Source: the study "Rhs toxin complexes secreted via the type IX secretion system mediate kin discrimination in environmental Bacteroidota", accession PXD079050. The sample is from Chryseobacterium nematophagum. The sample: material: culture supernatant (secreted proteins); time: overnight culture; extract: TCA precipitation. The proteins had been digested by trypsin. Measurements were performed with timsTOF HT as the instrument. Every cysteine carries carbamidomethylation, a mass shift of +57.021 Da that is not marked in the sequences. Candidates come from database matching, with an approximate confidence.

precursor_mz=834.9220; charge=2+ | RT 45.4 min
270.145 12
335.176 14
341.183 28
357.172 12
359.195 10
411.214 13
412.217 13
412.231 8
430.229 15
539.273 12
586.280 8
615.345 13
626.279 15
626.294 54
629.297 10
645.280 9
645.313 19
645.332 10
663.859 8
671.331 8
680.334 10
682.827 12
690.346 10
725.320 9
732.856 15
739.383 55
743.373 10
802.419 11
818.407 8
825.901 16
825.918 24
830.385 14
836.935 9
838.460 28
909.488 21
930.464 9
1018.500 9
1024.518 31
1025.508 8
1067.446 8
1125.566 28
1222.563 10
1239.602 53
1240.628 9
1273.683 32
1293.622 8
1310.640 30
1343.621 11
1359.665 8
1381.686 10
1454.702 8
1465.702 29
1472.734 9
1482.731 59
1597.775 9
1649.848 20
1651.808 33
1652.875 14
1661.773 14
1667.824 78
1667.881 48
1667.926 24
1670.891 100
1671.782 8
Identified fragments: 335.18 [y_3+ +GMK], 539.27 [y_5+ +GF], 626.29 [y_6+ +S], 739.38 [y_7+ +L], 838.46 [y_8+ +V], 909.49 [y_9+ +A], 1024.52 [y_10+ +D], 1125.57 [y_11+ +T], 1239.60 [y_12+ +N], 1310.64 [y_13+ +A], 1381.69 [y_14+ +A], 1482.73 [y_15+ +T], 359.20 [b_4+], 430.23 [b_5+ +A], 645.31 [b_7+ +NT], 930.46 [b_10+ +DAV], 411.21 [y_8-NH3++], 1222.56 [y_12-NH3+], 1293.62 [y_13-NH3+], 682.83 [y_14-NH3++], 1465.70 [y_15-NH3+], 732.86 [y_15-H2O++], 270.15 [b_3-H2O+], 341.18 [b_4-H2O+], 412.22 [b_5-H2O+], 1025.51 [b_11-H2O+], 825.92 [precursor-H2O++]
Putative peptide: SVTAANTDAVLSGFGMK
Est. probability: 99%
PTMs: none
Elemental formula: C71H117N19O25S
Monoisotopic mass: 1667.8189 Da
Precursor mass error: +6.3 ppm
Share of listed intensity explained: 49%
Bonds covered: 12 of 16
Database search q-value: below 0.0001
Source protein: 3-dehydroquinate dehydratase (aroQ, A0A3M7LG33)
Residues: 109-125
Taxon: Chryseobacterium nematophagum
Neutral mass: 1667.829 Da